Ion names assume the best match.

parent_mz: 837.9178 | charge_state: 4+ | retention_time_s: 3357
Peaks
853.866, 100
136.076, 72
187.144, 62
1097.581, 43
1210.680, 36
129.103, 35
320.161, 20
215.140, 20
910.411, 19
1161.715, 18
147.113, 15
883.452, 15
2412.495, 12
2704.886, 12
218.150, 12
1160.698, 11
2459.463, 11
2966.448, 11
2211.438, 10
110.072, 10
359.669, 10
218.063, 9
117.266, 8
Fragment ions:
m/z 147.11: y1 +K
m/z 218.15: y2 +A
m/z 853.87: y15^2
m/z 910.41: y16^2 +I
m/z 215.14: b2 +TL
m/z 1210.68: b12
m/z 129.10: y1-H2O
m/z 187.14: a2
m/z 320.16: int(YGV)
m/z 110.07: immonium H
m/z 136.08: immonium Y
Ranking: {"TLSALRSPDVGLYGVIPEC[+57.0215]GETYHSDLAEAK": "60%"}

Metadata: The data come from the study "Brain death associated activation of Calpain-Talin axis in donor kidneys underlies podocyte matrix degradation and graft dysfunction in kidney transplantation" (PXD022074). Species sampled: Homo sapiens. The sample: run type: fraction series; material: kidney cortex biopsy, pooled; fraction: gel slice 05. The proteins had been digested by trypsin. The peptides were measured on Q Exactive HF.